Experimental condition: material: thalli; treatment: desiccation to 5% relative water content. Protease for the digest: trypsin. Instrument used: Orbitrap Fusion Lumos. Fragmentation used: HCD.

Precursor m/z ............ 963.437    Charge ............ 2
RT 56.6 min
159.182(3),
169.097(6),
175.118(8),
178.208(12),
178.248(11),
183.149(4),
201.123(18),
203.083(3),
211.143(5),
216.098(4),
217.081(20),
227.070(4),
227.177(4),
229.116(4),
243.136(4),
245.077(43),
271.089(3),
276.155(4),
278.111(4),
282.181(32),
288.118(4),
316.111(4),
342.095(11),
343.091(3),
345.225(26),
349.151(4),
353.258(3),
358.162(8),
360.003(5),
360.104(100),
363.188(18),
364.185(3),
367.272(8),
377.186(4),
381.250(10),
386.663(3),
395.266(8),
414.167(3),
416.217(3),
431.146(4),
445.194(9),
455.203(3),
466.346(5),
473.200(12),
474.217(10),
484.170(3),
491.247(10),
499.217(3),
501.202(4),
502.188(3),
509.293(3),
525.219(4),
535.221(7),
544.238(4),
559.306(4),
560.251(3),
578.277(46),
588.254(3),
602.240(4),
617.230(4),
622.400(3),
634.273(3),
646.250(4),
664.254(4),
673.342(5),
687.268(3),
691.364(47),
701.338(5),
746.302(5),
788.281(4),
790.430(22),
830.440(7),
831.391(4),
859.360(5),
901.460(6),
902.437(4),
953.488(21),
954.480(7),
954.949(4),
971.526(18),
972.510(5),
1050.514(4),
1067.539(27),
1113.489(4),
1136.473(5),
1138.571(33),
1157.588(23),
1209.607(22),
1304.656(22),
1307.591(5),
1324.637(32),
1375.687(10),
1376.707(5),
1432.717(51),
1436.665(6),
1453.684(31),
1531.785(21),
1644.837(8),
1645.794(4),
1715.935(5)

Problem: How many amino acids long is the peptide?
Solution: 17 residues long.

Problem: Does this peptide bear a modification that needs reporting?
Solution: No, none to report.

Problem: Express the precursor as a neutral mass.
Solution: The neutral mass is 1924.859 Da, from (m/z − 1.00728) × 2.

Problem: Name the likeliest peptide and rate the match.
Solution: DEDIEDAANYVLSQSEK
Est. probability: 99%

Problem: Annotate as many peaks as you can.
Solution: 360.104: b3, 691.364: y6, 578.277: y5, 245.077: b2, 1138.571: y10, 1324.637: y12, 1453.684: y13, 1067.539: y9, 790.430: y7, 1209.607: y11, 953.488: y8, 217.081: a2, 363.188: y3, 201.123: internal LS, 342.095: b3-H2O, 491.247: y4, 474.217: y4-NH3, 358.162: internal EDI, 1436.665: y13-NH3, 673.342: y6-H2O, 349.151: internal ANY, 278.111: internal NY, 1050.514: y9-NH3, 216.098: internal SQ, 227.070: b2-H2O, 276.155: y2, 229.116: internal DI, 416.217: internal LSQS